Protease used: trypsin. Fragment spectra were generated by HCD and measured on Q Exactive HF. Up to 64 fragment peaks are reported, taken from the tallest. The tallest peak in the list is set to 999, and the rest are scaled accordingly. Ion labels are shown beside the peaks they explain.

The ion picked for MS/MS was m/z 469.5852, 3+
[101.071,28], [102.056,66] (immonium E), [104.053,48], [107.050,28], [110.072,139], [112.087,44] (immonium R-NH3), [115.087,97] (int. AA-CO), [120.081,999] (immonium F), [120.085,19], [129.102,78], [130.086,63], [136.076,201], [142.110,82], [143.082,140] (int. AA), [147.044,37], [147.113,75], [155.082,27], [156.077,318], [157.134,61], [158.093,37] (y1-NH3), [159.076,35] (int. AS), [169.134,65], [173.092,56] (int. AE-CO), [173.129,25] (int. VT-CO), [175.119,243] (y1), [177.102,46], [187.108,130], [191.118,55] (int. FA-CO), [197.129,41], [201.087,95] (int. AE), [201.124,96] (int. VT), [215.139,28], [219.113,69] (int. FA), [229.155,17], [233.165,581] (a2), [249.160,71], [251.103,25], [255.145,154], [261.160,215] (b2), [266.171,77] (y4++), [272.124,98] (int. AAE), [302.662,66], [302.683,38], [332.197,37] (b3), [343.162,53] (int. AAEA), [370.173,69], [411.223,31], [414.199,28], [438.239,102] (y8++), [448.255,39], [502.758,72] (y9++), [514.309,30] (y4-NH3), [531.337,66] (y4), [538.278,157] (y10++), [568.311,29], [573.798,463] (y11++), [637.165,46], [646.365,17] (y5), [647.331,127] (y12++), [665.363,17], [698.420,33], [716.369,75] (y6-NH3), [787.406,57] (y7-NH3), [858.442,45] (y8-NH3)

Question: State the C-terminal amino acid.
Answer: Residue: arginine (R).

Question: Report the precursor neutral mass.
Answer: Subtract 1.00728 from the m/z and multiply the result by 3: 1405.734 Da.

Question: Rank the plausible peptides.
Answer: LFAAEAASDVTRR 0.99

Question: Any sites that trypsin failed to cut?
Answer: The number of missed sites is 1: after R12.

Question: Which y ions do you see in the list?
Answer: y1, y4, y5, y8, y9, y10, y11 and y12.

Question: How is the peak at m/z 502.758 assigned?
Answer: m/z: 502.758 | Ion: y9++ | Description: the last 9 residues (EAASDVTRR), charge 2+